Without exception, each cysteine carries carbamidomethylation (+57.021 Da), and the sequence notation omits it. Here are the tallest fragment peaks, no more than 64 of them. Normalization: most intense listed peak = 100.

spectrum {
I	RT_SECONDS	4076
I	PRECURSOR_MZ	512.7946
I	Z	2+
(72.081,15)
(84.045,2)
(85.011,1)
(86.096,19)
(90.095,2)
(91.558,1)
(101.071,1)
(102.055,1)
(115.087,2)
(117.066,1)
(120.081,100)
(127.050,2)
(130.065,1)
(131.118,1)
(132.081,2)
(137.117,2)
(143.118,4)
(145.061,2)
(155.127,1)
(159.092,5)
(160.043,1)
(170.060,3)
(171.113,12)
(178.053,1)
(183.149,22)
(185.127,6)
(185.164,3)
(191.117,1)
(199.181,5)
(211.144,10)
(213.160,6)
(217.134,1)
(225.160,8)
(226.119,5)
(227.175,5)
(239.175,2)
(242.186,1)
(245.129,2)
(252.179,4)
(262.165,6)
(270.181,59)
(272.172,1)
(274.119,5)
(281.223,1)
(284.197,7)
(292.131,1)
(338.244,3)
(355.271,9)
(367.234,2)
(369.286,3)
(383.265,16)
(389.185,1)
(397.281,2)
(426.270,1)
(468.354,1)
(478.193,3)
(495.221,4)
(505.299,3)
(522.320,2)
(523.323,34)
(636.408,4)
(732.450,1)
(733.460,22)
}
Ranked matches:
#1 GSFPLPQLR[Label:13C(6)15N(4)] (prob. 0.99)
PTMs: a heavy SILAC label on R9; Mass error: +0.5 ppm; Intensity explained: 54%; Bond coverage: 6 of 8; From protein: Protein PRRC2B (PRRC2B, Q5JSZ5); Protein positions: 301-309; Organism: Homo sapiens; Residues the ladder does not order: G1-S2, Q7-L8
Matched peaks: immonium F (120.081), y(4) (523.323), y(6) (733.460), int(PL-CO) (183.149), immonium L/I (86.096), int(PL) (211.144), y(4)^2 (262.165), y(1) (185.127), int(PQ) (226.119), b(3)-H2O (274.119), y(5) (636.408), y(6)^2 (367.234), int(FP) (245.129), immonium Q-NH3 (84.045), b(2) (145.061), b(2)-H2O (127.050), y(3) (426.270), b(4) (389.185), int(FP-CO) (217.134), immonium Q (101.071), b(3) (292.131), a(2) (117.066)

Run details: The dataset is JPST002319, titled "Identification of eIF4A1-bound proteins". Taxonomy: Homo sapiens. Experimental condition: strain: HEK293; material: cells; extract: streptavidin pulldown; silac mix: light naive cells vs heavy SBP-tagged eIF4A1-expressing cells. The proteins were cleaved with trypsin. Source instrument: Q Exactive.